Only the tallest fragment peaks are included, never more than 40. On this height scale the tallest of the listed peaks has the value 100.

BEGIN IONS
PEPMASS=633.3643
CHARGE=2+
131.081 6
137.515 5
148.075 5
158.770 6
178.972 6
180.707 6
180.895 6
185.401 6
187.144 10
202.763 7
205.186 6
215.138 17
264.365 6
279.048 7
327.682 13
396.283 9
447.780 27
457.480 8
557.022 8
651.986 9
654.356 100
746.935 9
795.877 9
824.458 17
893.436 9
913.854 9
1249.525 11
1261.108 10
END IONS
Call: TILNGLPPLGDR
Certainty: 90%
Close rivals: none close
PTMs: none | Error: +0.1 ppm | Backbone bonds with an ion: 3 of 11 | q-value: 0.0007 | Measured neutral mass: 1264.714 Da
What each peak is: 654.356 [y6], 215.138 [b2], 824.458 [y8], 327.682 [y6^2], 187.144 [a2]

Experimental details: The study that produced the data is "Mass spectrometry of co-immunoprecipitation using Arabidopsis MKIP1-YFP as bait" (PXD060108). Sample organism: Arabidopsis thaliana. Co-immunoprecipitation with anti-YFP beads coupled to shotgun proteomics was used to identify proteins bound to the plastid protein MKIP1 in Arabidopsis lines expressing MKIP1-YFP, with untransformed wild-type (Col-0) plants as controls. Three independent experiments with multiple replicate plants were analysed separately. The sample: strain: Col-0; extract: anti-YFP co-immunoprecipitate. Protein cleavage by trypsin. MS used: Q Exactive. Processing: isotope clusters collapsed and converted to charge 1; other peaks left as measured.